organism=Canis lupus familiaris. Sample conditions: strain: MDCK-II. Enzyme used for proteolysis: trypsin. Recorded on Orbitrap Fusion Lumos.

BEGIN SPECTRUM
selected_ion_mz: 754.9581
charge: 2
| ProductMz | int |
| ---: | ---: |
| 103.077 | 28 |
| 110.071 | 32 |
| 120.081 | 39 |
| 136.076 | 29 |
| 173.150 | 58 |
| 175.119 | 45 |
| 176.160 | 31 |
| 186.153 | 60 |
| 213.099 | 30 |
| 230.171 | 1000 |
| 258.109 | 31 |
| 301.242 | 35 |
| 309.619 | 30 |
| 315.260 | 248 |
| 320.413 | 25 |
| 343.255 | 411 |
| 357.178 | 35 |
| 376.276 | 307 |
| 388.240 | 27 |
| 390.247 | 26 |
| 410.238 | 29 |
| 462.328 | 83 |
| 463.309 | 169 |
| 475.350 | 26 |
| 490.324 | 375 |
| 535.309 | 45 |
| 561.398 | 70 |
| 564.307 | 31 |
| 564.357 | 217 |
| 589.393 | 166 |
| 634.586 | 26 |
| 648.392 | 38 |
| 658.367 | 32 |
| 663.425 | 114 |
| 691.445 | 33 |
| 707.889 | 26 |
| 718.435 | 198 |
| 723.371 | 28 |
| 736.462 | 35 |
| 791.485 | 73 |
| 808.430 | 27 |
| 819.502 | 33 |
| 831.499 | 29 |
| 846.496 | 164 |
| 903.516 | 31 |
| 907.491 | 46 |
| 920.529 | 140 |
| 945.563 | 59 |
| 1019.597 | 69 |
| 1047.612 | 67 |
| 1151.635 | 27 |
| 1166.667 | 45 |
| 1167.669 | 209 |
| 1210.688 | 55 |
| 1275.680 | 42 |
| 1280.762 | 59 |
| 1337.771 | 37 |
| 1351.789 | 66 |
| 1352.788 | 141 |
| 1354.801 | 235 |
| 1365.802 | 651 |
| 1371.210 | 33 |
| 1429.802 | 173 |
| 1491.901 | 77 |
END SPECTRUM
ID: [TMT6plex]-LFVEQVTSK[TMT6plex], probability 99%
Mods: a TMT 6/10/11-plex tag on the N-terminus and a TMT 6/10/11-plex tag on K9
Share of listed intensity explained: 59%
Backbone bonds with an ion: 8 of 8
Source protein: La ribonucleoprotein 4 (LARP4, A0A8I3P1H3)
Location: 3-11
Taxon: Canis lupus
Matched peaks:
120.081 F immonium
230.171 intact tag
258.109 internal EQ
315.260 a1
343.255 b1
357.178 internal VEQ
376.276 y1
462.328 a2
463.309 y2
490.324 b2
561.398 a3
564.357 y3
589.393 b3
663.425 y4
718.435 b4
791.485 y5
846.496 b5
920.529 y6
945.563 b6
1019.597 y7
1166.667 y8